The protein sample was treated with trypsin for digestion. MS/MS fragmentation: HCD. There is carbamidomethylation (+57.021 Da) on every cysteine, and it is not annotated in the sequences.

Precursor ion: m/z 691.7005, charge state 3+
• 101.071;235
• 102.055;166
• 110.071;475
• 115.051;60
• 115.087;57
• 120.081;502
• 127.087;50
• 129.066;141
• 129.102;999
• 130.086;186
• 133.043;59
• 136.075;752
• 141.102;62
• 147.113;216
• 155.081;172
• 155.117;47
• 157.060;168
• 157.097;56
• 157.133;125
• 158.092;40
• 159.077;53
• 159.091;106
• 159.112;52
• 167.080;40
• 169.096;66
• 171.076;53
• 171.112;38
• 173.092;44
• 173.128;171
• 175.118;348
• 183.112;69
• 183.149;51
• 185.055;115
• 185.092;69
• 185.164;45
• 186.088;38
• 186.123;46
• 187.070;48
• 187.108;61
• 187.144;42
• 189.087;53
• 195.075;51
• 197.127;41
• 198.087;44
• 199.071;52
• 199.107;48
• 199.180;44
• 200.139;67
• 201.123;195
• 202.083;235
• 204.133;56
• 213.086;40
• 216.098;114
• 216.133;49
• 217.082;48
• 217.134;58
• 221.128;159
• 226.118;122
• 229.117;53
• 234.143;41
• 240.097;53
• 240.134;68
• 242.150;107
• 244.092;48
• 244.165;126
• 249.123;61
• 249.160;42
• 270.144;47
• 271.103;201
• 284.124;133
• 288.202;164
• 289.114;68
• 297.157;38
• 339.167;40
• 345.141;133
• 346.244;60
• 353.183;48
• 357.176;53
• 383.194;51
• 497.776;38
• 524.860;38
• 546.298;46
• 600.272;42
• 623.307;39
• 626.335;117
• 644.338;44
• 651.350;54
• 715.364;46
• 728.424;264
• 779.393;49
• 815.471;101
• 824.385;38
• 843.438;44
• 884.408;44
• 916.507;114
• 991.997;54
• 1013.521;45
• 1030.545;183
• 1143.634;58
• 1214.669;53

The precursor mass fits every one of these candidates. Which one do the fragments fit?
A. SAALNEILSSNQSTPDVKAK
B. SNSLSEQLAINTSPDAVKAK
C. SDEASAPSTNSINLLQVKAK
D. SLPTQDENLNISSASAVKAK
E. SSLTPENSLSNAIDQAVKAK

Candidate B. Matching the b and y ions to the spectrum gives 3 for A, 9 for B, 2 for C, 3 for D and 2 for E.

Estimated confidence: 99%
Fragment annotation: 129.102 -> y1-H2O, 728.424 -> y7, 101.071 -> imm Q, 202.083 -> b2, 147.113 -> y1, 271.103 -> b3-H2O, 201.123 -> y2-NH3, 130.086 -> y1-NH3, 1030.545 -> y10, 102.055 -> imm E, 185.055 -> b2-NH3, 916.507 -> y9, 289.114 -> b3, 200.139 -> y2-H2O, 346.244 -> y3, 1143.634 -> y11, 1214.669 -> y12, 1013.521 -> y10-NH3